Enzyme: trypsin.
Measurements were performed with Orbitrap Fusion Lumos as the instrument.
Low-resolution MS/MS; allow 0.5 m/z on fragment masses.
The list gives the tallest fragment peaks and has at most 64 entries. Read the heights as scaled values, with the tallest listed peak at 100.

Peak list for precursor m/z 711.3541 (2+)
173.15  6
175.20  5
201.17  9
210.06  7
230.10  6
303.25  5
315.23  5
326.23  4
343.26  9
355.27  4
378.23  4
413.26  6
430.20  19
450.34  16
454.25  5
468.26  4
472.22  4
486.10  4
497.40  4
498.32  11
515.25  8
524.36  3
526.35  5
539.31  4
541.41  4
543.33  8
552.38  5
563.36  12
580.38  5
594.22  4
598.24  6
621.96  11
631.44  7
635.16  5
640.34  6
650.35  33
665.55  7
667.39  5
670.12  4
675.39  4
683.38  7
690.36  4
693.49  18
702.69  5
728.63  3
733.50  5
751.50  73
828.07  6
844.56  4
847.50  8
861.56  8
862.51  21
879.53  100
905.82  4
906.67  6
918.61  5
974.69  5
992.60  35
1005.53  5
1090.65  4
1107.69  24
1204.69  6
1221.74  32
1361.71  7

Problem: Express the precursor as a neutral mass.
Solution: 1420.694 Da. Working: subtract the proton mass 1.00728 from the m/z, then multiply by 2.

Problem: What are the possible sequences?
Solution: AENDLQTSLFQR [high]

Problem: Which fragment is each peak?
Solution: 175.20 y(1), 303.25 y(2), 450.34 y(3), 563.36 y(4), 650.35 y(5), 751.50 y(6), 879.53 y(7), 992.60 y(8), 1107.69 y(9), 1221.74 y(10), 201.17 b(2), 315.23 b(3), 430.20 b(4), 543.33 b(5), 733.50 y(6)-H2O, 861.56 y(7)-H2O, 862.51 y(7)-NH3, 974.69 y(8)-H2O, 1090.65 y(9)-NH3, 1204.69 y(10)-NH3, 413.26 b(4)-NH3, 526.35 b(5)-NH3, 173.15 a(2), 515.25 a(5)

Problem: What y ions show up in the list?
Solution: y1, y2, y3, y4, y5, y6, y7, y8, y9 and y10.

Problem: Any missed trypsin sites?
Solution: None present.

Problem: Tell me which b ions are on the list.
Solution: b2, b3, b4 and b5.